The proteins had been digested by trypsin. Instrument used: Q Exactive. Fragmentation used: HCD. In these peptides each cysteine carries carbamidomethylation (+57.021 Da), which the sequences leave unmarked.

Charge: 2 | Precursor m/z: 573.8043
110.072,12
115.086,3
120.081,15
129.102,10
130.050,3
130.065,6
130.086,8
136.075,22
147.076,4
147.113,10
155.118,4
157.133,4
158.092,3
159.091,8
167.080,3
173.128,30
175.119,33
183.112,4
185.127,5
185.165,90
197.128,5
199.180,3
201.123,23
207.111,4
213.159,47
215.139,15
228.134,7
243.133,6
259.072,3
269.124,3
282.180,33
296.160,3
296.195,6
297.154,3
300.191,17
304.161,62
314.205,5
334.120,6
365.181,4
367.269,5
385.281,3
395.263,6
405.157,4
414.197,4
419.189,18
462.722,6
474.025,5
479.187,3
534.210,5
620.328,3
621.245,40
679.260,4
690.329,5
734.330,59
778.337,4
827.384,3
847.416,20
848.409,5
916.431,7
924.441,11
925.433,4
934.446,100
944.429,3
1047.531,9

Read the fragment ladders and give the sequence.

The precursor's neutral mass is 1145.594 Da, given m/z 573.8043 and charge 2+.

Stepping through the y ions from the C-terminus, beginning from water plus a proton (19.018):
y1 175.119: +156.101 = R
y2 304.161: +129.042 = E
y3 419.189: +115.028 = D
y4 534.210: +115.021 = D
y5 621.245: +87.035 = S
y6 734.330: +113.085 = L/I
y7 847.416: +113.086 = L/I
y8 934.446: +87.030 = S
y9 1047.531: +113.085 = L/I
From the last y ion up to MH+: 99.07 = V

Reading from the N-terminal end, the b series starts at a proton (1.007):
b2 213.159: +212.152 = possibly L/I + V (order not shown)
b3 300.191: +87.032 = S

matched_peptide = VLSILSDDER; calculated_mass = 1145.593 Da. The ladders do not distinguish L from I.

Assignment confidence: 99%
Annotation: y1 = 175.119; y2 = 304.161; y3 = 419.189; y4 = 534.210; y5 = 621.245; y6 = 734.330; y7 = 847.416; y8 = 934.446; y9 = 1047.531; b2 = 213.159; b3 = 300.191; y1-NH3 = 158.092; y8-H2O = 916.431; b3-H2O = 282.180; b4-H2O = 395.263; a2 = 185.165; LS-CO internal = 173.128; LS-H2O internal = 183.112; LS internal = 201.123; LSI-H2O internal = 296.195; LSI internal = 314.205